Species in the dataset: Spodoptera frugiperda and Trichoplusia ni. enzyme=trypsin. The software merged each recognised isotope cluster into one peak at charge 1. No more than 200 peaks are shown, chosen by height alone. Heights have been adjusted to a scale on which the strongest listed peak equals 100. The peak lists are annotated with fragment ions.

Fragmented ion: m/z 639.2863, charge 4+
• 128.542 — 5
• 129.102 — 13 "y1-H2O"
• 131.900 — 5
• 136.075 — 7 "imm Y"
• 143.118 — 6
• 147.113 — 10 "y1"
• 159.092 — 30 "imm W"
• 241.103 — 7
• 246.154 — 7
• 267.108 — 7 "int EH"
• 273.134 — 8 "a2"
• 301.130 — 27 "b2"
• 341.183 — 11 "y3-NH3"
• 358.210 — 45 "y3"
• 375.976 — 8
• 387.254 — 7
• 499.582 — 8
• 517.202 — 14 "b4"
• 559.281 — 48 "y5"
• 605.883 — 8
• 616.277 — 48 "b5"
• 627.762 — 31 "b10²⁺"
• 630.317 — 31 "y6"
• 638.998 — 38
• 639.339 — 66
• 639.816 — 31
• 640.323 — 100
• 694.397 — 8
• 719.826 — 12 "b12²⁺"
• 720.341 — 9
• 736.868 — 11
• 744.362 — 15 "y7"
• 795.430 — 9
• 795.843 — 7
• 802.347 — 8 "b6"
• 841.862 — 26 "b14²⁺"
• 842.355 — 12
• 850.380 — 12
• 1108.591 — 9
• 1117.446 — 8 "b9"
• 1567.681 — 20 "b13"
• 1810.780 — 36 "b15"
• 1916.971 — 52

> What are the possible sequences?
{"HYSEVWADEHLAEDQNASNPNK": "99%"}

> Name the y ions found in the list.
y1, y3, y5, y6 and y7.

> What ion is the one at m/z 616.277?
The signal at m/z 616.277 corresponds to b5, namely the first 5 residues (HYSEV), charge 1+.

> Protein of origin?
SFRICE_004777 (LOC118271780, A0A2H1VDA0, Spodoptera frugiperda), residues 245 to 266; number of other genes with the same peptide: 1.

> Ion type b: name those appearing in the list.
b2, b4, b5, b6, b9, b10, b12, b13, b14 and b15.